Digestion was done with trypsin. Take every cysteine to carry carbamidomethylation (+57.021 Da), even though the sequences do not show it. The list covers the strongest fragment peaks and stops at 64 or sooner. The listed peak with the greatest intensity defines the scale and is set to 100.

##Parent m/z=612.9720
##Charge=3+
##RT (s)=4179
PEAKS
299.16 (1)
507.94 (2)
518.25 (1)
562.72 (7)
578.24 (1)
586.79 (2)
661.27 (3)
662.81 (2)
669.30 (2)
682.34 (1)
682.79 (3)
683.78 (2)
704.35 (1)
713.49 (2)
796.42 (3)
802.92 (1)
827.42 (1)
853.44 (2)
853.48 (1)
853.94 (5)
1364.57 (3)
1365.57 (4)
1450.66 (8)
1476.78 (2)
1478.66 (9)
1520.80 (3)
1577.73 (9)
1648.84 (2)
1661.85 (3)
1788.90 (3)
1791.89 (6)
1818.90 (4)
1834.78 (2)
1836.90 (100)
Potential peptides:
  MGGALSNTPAADLGAIVIK plus a calcium ion in place of two protons (+37.947 Da), site not determined, 90%
Neutral mass: 1835.894 Da
Explained peaks: y14^2 (704.35) | y7 (713.49) | y16^2 (796.42) | y18^2 (853.44) | b15 (1365.57) | a16 (1450.66) | b16 (1478.66) | y15 (1520.80) | b17 (1577.73) | y17 (1648.84) | precursor (1836.90)